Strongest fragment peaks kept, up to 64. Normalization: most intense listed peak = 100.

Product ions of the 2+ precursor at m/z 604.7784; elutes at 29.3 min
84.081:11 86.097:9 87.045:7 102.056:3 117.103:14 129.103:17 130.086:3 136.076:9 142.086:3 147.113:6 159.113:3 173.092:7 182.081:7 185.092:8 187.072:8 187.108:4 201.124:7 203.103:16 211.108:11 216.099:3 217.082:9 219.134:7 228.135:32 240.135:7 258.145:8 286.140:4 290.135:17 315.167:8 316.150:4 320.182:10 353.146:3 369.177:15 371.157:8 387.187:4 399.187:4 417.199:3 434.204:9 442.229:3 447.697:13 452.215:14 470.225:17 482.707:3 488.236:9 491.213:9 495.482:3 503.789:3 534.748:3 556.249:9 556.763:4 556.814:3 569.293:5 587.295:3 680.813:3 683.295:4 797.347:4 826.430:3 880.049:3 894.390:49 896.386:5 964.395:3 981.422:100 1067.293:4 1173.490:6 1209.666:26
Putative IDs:
- VQSPNCNQRY | 99%
Modifications: none
Molecular formula: C49H77N17O17S
Bond coverage: 4 of 9
Precursor neutral mass: 1207.542 Da
Order not fixed by the main ion series: V1-Q2, P4-N5, C6-R9
Annotated peaks: 136.076 imm Y, 182.081 y(1), 185.092 internal SP, 211.108 b(2)-NH3, 216.099 internal QS, 228.135 b(2), 315.167 b(3), 447.697 y(7)++, 482.707 y(8)-NH3++, 491.213 y(8)++, 683.295 y(5), 894.390 y(7), 964.395 y(8)-NH3, 981.422 y(8)

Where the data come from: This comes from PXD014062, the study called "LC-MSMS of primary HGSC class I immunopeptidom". Sample origin: Homo sapiens. Conditions of this sample: material: ovarian tumor tissue; clinical group: high-grade serous ovarian carcinoma; extract: MHC class I immunoprecipitated peptides (W6/32). Digestion: none; peptides measured without protease treatment. Instrument | Q Exactive HF.